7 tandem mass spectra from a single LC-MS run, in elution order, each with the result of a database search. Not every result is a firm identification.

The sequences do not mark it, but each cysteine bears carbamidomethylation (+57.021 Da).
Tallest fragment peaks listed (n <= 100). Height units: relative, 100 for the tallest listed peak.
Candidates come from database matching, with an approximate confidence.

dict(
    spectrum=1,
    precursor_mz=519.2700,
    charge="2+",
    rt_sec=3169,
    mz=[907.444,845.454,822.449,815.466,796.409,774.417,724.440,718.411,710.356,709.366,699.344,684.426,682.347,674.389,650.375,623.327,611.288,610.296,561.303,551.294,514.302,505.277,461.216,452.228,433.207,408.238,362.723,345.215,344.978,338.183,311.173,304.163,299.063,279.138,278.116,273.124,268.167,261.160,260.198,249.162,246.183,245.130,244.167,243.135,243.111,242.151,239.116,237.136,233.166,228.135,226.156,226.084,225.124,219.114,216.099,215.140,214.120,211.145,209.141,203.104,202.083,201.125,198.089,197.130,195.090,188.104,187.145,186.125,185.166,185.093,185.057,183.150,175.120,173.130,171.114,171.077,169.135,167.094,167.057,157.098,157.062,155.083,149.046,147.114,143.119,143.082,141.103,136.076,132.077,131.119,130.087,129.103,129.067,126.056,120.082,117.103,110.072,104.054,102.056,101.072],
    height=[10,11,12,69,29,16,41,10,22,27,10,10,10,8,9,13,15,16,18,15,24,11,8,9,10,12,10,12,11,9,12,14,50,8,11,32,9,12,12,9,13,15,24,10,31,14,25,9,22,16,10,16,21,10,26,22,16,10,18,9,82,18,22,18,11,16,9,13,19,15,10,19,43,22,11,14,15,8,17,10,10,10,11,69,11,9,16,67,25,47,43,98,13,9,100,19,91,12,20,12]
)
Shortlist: no confident match

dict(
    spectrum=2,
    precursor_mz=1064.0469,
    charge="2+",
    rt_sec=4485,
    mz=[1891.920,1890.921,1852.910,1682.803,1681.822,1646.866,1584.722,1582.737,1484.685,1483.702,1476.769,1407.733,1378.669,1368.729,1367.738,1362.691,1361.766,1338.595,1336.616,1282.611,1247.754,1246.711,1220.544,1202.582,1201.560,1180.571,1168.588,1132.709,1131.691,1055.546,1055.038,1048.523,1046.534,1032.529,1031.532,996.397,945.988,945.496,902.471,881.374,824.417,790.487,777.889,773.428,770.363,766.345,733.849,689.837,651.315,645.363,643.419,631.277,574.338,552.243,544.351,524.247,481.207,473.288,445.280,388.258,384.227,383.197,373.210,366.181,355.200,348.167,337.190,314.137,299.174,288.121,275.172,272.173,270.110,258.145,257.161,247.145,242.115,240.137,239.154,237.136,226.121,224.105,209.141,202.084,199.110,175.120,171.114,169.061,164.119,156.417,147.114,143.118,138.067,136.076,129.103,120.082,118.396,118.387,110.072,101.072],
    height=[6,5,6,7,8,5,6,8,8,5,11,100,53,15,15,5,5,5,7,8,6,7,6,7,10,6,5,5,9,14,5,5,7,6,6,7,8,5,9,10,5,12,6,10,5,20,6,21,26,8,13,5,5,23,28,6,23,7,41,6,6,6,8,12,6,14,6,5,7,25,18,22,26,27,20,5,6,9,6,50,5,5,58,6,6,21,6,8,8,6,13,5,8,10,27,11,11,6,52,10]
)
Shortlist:
1) HVEDAVDN[Deamidated]DKNVFVVGIQK (prob. 0.99)
Error: +7.0 ppm
Bond coverage: 15 of 18
Assigned peaks: Q immonium = 101.072; H immonium = 110.072; F immonium = 120.082; y(1)-H2O = 129.103; internal-AV-CO = 143.118; y(1) = 147.114; internal-AV = 171.114; a(2) = 209.141; b(2) = 237.136; internal-VF = 247.145; y(2)-H2O = 257.161; y(2)-NH3 = 258.145; y(2) = 275.172; internal-GIQ = 299.174; b(3)-H2O = 348.167; b(3) = 366.181; y(3) = 388.258; y(4) = 445.280; b(4) = 481.207; a(5) = 524.247; y(5) = 544.351; b(5) = 552.243; y(6) = 643.419; b(6) = 651.315; b(13)-H2O^2+ = 733.849; b(7) = 766.345; y(7) = 790.487; b(8) = 881.374; y(17)^2+ = 945.988; b(9) = 996.397; precursor-H2O^2+ = 1055.038; precursor-NH3^2+ = 1055.546; y(10) = 1131.691; b(11)-H2O = 1220.544; y(11) = 1246.711; y(12) = 1361.766; y(13) = 1476.769; b(13) = 1484.685; y(15) = 1646.866; b(15) = 1682.803; b(17) = 1852.910; y(17) = 1890.921; y(17) isotope = 1891.920

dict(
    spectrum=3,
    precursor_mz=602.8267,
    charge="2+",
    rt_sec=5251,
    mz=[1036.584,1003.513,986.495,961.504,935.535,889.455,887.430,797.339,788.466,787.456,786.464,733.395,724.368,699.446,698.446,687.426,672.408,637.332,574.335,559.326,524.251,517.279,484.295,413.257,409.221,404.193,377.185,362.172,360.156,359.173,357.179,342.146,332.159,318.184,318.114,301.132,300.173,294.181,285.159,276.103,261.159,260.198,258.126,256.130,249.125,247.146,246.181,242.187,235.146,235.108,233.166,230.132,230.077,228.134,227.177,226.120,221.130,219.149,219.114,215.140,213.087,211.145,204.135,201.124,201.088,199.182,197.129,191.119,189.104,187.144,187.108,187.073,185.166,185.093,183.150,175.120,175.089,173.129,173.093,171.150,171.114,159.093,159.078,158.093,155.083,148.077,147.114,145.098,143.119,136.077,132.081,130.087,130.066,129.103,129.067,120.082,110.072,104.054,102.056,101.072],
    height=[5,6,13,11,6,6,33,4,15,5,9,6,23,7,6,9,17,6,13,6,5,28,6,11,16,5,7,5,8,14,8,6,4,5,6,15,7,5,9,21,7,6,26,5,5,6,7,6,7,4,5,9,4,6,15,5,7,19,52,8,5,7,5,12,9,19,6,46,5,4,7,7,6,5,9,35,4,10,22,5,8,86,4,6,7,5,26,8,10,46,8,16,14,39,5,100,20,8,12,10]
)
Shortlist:
1) FKFVSDYIGK with an M+1 precursor (prob. 0.40)
2) anything else (prob. 0.60)
Assigned peaks: F immonium = 120.082; y(1)-H2O = 129.103; y(1)-NH3 = 130.087; Y immonium = 136.077; y(1) = 147.114; y(2)-NH3 = 187.108; y(2) = 204.135; b(6) = 724.368; b(7) = 887.430

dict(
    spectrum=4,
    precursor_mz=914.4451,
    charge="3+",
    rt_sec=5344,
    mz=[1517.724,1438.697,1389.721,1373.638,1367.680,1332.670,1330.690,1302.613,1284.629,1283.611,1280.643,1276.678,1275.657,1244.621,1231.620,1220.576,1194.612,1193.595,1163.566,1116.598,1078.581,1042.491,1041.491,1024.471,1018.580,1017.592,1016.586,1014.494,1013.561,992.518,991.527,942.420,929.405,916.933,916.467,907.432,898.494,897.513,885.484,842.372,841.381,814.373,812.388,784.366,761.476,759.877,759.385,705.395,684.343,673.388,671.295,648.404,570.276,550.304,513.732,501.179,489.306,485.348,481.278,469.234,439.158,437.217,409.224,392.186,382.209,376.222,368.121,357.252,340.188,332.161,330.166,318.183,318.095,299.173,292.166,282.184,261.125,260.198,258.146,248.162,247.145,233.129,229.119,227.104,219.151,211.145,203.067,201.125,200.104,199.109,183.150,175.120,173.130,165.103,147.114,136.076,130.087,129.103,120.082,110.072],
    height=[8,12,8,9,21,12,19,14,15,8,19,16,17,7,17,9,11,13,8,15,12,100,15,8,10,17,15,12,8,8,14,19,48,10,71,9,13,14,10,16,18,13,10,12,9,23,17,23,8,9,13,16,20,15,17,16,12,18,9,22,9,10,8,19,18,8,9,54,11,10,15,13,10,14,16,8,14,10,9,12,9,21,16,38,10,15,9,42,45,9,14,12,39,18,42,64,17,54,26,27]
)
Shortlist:
1) IDYVAHDDLPYASSDSDDIYKPIK with an M+1 precursor (prob. 0.99)
Bond coverage: 15 of 23
Source protein: choline-phosphate cytidylyltransferase (PCT1, Q59SI6)
Protein positions: 207-230
Assigned peaks: H immonium = 110.072; y(1)-H2O = 129.103; y(1)-NH3 = 130.087; Y immonium = 136.076; y(1) = 147.114; a(2) = 201.125; b(2) = 229.119; y(2) = 260.198; internal-DSD = 318.095; internal-PYA = 332.161; y(3) = 357.252; internal-HDD = 368.121; b(3) = 392.186; internal-AHDD = 439.158; y(4) = 485.348; b(10)^2+ = 570.276; y(5) = 648.404; y(12)^2+ = 684.343; b(7) = 814.373; b(8) = 929.405; a(9) = 1014.494; b(9)-H2O = 1024.471; b(9) = 1042.491; y(9) = 1078.581; y(11) = 1280.643; b(11) = 1302.613; y(12) = 1367.680; b(12) = 1373.638; y(13) = 1438.697

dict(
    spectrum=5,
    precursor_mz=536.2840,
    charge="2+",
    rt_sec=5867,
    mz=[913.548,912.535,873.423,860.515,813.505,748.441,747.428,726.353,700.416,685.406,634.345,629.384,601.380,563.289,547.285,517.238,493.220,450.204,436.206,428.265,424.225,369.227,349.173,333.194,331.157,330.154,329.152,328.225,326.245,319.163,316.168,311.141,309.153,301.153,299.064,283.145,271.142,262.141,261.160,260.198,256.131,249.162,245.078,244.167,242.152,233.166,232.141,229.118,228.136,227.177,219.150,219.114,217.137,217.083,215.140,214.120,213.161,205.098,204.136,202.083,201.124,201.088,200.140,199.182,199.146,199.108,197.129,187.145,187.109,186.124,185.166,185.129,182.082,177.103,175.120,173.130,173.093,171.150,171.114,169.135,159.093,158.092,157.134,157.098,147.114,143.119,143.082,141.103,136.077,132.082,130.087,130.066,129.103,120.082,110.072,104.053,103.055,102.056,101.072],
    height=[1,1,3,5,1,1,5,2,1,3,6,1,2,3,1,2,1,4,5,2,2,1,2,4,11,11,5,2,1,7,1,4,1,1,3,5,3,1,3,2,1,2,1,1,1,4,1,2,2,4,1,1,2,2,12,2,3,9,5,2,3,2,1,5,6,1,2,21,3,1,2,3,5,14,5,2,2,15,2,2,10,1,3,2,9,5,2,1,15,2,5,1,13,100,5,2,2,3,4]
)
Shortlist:
1) VVFYLMN[Deamidated]GK (prob. 0.98)
Error: +6.0 ppm
Bond coverage: 7 of 8
Source protein: Bifunctional fructose-2,6-bisphosphate 2-phosphatase/6-phosphofructo-2-kinase (CAALFM_C102320CA, A0A1D8PCP7)
Protein positions: 318-326
Assigned peaks: M immonium = 104.053; F immonium = 120.082; y(1)-H2O = 129.103; y(1)-NH3 = 130.087; Y immonium = 136.077; y(1) = 147.114; a(2) = 171.150; y(2)-H2O = 186.124; y(2)-NH3 = 187.109; b(2) = 199.146; y(2) = 204.136; y(3)-H2O = 301.153; y(3) = 319.163; internal-FYL = 424.225; y(4) = 450.204; y(5) = 563.289; y(6) = 726.353; y(7) = 873.423

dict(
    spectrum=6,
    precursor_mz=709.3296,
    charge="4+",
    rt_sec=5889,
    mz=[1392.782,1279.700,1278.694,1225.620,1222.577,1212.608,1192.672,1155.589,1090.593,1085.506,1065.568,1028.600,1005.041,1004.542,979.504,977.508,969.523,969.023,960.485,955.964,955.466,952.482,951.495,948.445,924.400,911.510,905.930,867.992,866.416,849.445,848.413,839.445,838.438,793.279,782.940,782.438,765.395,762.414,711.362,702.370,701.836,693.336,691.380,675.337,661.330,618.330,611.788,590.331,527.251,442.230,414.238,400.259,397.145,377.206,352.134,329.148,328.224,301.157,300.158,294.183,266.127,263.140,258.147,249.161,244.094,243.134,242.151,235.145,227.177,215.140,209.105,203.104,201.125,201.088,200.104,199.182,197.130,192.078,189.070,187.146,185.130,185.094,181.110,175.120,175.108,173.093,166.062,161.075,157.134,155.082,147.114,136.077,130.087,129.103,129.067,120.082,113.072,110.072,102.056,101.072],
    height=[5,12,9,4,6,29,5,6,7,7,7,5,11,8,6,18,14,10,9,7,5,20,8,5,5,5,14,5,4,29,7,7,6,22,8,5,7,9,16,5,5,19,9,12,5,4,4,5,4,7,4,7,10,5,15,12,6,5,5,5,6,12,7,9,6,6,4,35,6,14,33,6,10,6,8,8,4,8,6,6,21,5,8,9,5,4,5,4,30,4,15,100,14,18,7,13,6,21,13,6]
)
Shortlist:
1) YVTTTDNEVDSSSLVHHFNYFTEK with an M+1 precursor (prob. 0.45)
2) YVTTTDN[Deamidated]EVDSSSLVHHFNYFTEK (prob. 0.45)
A deamidated peptide is hard to tell from a heavier isotope of the unmodified one.
Source protein: Vacuolar sorting protein Vps3844 C-terminal domain-containing protein (CAALFM_C701710WA, A0A1D8PQW4)
Protein positions: 147-170
Assigned peaks (top candidate): E immonium = 102.056; H immonium = 110.072; F immonium = 120.082; y(1)-H2O = 129.103; y(1)-NH3 = 130.087; Y immonium = 136.077; y(1) = 147.114; a(2) = 235.145; y(2)-H2O = 258.147; b(2) = 263.140; y(3) = 377.206; y(9)^2+ = 611.788; y(10)^2+ = 661.330; y(14)^2+ = 848.413; y(15)^2+ = 905.930; b(8) = 924.400; y(7) = 948.445; y(16)^2+ = 955.466; y(16)^2+ isotope = 955.964; y(8) = 1085.506; y(9) = 1222.577

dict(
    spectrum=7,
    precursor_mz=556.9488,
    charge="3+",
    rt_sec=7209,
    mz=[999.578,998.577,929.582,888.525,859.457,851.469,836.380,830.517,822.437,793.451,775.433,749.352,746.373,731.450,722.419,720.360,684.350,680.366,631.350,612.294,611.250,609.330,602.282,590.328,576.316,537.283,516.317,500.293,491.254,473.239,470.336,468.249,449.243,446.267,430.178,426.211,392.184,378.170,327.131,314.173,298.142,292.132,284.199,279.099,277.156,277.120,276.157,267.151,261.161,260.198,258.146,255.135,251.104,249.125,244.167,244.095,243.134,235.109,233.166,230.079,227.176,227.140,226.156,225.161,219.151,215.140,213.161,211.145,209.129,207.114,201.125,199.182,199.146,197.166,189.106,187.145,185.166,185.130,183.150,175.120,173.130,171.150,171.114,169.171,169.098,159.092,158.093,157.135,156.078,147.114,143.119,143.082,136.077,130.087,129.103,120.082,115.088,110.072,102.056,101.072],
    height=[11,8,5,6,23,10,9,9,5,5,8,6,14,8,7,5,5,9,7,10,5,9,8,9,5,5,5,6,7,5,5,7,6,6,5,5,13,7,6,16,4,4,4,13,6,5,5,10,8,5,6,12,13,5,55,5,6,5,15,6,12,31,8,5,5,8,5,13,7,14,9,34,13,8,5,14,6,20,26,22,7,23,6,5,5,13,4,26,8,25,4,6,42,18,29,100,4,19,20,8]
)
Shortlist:
1) VVDYLLESFENDPK with an M+1 precursor (prob. 0.99)
Bond coverage: 9 of 13
Source protein: Proteasome regulatory particle lid subunit (RPN9, A0A1D8PGA6)
Protein positions: 83-96
Assigned peaks: E immonium = 102.056; F immonium = 120.082; y(1)-H2O = 129.103; y(1)-NH3 = 130.087; Y immonium = 136.077; y(1) = 147.114; a(2) = 171.150; b(2) = 199.146; y(2)-H2O = 226.156; y(2)-NH3 = 227.140; y(2) = 244.167; b(3) = 314.173; internal-NDP = 327.131; internal-VDY = 378.170; internal-DYL = 392.184; y(4) = 473.239; internal-VDYL = 491.254; b(5) = 590.328; y(5) = 602.282; y(6) = 749.352; y(7) = 836.380

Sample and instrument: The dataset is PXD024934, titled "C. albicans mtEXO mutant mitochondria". The sample material stems from Candida albicans. Recorded for this sample: material: isolated mitochondria; extract: FASP trypsin digest. Protease: trypsin. The measurements used LTQ Orbitrap Elite as the mass spectrometer and HCD for fragmentation.